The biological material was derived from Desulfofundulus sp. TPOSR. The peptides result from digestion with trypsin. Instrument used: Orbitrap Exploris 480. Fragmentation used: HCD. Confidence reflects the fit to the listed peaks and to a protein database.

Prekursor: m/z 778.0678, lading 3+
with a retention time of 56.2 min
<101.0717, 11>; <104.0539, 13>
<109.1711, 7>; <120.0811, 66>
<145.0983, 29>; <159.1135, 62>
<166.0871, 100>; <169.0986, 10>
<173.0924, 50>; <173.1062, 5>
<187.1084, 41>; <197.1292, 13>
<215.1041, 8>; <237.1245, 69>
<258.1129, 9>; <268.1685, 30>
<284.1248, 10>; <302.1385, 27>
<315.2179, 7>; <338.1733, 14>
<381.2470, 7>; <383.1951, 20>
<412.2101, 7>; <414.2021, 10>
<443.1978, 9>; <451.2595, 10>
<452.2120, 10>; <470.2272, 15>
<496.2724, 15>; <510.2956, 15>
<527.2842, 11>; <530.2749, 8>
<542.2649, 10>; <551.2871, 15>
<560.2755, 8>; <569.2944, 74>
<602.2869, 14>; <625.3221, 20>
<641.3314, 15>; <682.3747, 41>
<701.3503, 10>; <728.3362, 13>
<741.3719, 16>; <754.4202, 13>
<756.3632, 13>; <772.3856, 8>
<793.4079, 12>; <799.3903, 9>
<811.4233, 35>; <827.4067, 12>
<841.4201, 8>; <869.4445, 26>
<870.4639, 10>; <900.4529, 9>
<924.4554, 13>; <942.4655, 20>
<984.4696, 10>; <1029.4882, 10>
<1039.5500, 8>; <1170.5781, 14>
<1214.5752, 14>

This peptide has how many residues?
Number of residues: 22.

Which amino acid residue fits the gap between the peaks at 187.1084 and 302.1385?
The match is aspartate (D): gap 115.0301, residue mass 115.0269.

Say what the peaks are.
166.0871 y1 +F; 237.1245 y2 +A; 338.1733 y3 +T; 451.2595 y4 +I; 187.1084 b2 +SV; 302.1385 b3 +D; 470.2272 b5 +PA; 569.2944 b6 +V; 682.3747 b7 +L; 811.4233 b8 +E; 942.4655 b9 +M; 1170.5781 b11 +ID; 169.0986 b2-H2O; 284.1248 b3-H2O; 452.2120 b5-H2O; 551.2871 b6-H2O; 793.4079 b8-H2O; 924.4554 b9-H2O; 159.1135 a2; 772.3856 precursor-NH3 3+; 145.0983 int. TA-CO; 173.0924 int. TA; 215.1041 int. VD; 268.1685 int. PAV; 383.1951 int. VDPA; 414.2021 int. DVAQ; 510.2956 int. PAVLE; 641.3314 int. PAVLEM; 101.0717 Imm-Q; 104.0539 Imm-M; 120.0811 Imm-F

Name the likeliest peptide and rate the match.
  SVDPAVLEMIDVAQEQGVITAF, near certain, 99%

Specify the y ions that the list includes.
y1, y2, y3 and y4.

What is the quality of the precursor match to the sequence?
The calculated value is m/z 778.0629, and the resulting error is +6.3 ppm.

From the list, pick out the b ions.
b2, b3, b5, b6, b7, b8, b9 and b11.